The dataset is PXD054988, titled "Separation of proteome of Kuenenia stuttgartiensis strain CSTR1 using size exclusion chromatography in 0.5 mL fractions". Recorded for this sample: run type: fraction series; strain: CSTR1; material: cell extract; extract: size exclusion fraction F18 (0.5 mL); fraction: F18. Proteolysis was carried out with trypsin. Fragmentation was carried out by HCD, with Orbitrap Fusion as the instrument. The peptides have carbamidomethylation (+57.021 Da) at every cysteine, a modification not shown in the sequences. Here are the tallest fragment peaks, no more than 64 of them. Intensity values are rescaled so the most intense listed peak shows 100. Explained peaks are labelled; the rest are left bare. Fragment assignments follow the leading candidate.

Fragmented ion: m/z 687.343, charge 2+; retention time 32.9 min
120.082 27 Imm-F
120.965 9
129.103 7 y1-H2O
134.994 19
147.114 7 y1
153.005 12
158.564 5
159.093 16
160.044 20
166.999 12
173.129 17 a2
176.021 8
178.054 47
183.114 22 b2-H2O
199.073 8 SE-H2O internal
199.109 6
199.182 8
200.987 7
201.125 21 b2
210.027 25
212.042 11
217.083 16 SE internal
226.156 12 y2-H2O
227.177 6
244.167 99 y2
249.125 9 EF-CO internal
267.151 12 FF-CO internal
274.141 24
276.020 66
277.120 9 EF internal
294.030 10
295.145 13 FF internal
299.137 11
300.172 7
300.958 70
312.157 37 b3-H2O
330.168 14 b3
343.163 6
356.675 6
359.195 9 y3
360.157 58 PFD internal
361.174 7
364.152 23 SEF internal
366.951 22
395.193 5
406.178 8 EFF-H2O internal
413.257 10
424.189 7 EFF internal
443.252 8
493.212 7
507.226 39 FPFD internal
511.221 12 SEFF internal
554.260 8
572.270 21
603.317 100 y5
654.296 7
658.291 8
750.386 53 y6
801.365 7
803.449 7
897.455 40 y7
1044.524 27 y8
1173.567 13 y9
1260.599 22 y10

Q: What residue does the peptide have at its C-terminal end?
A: Lysine, symbol K.

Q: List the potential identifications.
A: ISEFFFPFDPK (very high)

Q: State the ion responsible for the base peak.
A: m/z 603.317 is y5: the last 5 residues (PFDPK), charge 1+.

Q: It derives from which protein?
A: Putative (Monoheme) protein (KsCSTR_07950, A0A6G7GLE7, Kuenenia stuttgartiensis), residues 87 to 97; the same sequence is also encoded elsewhere (other genes: 2).